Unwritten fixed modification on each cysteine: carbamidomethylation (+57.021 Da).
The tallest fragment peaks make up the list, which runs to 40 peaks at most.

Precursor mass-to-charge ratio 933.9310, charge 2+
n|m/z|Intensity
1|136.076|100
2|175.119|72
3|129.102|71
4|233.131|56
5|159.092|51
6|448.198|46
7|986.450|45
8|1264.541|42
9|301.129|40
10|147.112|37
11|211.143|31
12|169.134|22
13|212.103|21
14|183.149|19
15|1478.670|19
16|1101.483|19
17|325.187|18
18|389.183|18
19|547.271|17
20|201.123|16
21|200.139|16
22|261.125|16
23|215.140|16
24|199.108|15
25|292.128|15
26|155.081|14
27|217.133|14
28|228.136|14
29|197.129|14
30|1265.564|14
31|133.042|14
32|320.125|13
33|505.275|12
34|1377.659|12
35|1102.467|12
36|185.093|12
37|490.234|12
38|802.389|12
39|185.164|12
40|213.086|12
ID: M(+15.99)LQTLYDYFWWER
Confidence: secure, 99%
Also possible: none in contention
Modified residues: oxidation on M1
Chemical formula: C90H119N19O23S
Theoretical neutral mass: 1865.8447 Da
Mass error: +1.5 ppm
Bond coverage: 7 of 12
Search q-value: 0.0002
Source protein: Ceramide synthase 2 (CERS2, Q96G23)
Residues: 1-13
Taxon: Homo sapiens
Peak labels: 136.076 (immonium Y); 159.092 (immonium W); 175.119 (y1); 197.129 (b2-CH4SO); 215.140 (internal TL); 233.131 (a2); 261.125 (b2); 325.187 (b3-CH4SO); 389.183 (b3); 490.234 (b4); 986.450 (y6); 1101.483 (y7); 1264.541 (y8); 1478.670 (y10)

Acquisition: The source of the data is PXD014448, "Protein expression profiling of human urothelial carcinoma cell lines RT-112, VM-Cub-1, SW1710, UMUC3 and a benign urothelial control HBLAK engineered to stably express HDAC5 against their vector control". Source organism: Homo sapiens. The study examines how stable lentiviral overexpression of HDAC5 changes the proteome of four urothelial carcinoma cell lines (RT112, VM-Cub-1, SW1710, UM-UC-3), each compared with its vector-only control. A benign immortalized urothelial cell line (HBLAK) with vector only was included as a non-cancerous reference. Recorded for this sample: strain: UM-UC-3; material: cultured cells; genotype: HDAC5 overexpression (lentiviral); health: urothelial carcinoma; medium: DMEM GlutaMAX with 10% fetal calf serum. Digestion enzyme: trypsin. The instrument was Q Exactive, and the fragmentation method was HCD.